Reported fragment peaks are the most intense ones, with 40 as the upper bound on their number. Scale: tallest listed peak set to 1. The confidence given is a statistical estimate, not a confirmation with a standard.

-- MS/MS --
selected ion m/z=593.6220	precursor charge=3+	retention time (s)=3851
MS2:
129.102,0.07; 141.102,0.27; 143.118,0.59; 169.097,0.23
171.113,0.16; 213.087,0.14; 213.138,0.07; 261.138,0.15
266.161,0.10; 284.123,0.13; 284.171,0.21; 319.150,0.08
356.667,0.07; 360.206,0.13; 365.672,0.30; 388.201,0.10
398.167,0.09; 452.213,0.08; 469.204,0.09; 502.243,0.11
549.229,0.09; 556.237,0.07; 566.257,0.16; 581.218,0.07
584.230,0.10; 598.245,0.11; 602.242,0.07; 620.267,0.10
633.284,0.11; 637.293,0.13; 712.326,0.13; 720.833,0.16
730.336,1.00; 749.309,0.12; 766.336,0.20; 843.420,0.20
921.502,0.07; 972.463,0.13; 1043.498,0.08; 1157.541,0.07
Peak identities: 284.171: y2 +HK | 502.243: y4 +SM | 633.284: y5 +M | 730.336: y6 +P | 365.672: y6++ | 843.420: y7 +L | 972.463: y8 +E | 1043.498: y9 +A | 1157.541: y10 +N | 720.833: y13++ +PDA | 171.113: b2 +AV | 129.102: y1-H2O | 266.161: y2-H2O | 712.326: y6-H2O | 356.667: y6-H2O++ | 143.118: a2 | 141.102: PA-CO internal | 169.097: PA internal | 213.087: PD internal | 284.123: APD internal | 398.167: PDAN internal | 452.213: PAPDA internal | 469.204: PDANA internal | 566.257: PAPDAN internal | 584.230: PMSMH internal | 598.245: PDANAE internal
Best hit: AVPAPDANAELPMSMHK
Reliability: 99%
PTMs: none | Monoisotopic mass: 1777.8491 Da | Precursor error: -2.8 ppm | Explained intensity: 77% | Bond coverage: 10 of 16 | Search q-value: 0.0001 | Measured neutral mass: 1777.844 Da | Order not fixed by the main ion series: A1-V2, P3-A4, P5-A7, S14-M15, H16-K17

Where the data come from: The sample under study is from Marchantia polymorpha. Proteins were proteolysed with trypsin. MS instrument: Orbitrap Exploris 480 | fragmentation: HCD.